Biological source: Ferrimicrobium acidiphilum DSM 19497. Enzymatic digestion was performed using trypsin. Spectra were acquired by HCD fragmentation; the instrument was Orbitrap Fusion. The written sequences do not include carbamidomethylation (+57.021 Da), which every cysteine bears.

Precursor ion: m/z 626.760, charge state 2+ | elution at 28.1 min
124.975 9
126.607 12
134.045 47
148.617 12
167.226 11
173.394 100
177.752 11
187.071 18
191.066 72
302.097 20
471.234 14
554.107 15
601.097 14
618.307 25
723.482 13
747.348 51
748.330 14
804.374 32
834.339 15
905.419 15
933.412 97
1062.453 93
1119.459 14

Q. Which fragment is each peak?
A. 134.05 -> y1, 191.07 -> y2, 471.23 -> b4, 618.31 -> b5, 747.35 -> b6, 804.37 -> b7, 933.41 -> b8, 1062.45 -> b9, 302.10 -> y3-H2O, 905.42 -> a8, 187.07 -> internal EG

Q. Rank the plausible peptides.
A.
1) VAYHFEGEEGD	high

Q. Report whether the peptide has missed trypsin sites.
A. None were missed.

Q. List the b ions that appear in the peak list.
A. b4, b5, b6, b7, b8 and b9.

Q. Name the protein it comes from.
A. Acetate--CoA ligase (acsA2, A0A0D8FRT3), residues 97 to 107.

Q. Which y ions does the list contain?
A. y1 and y2.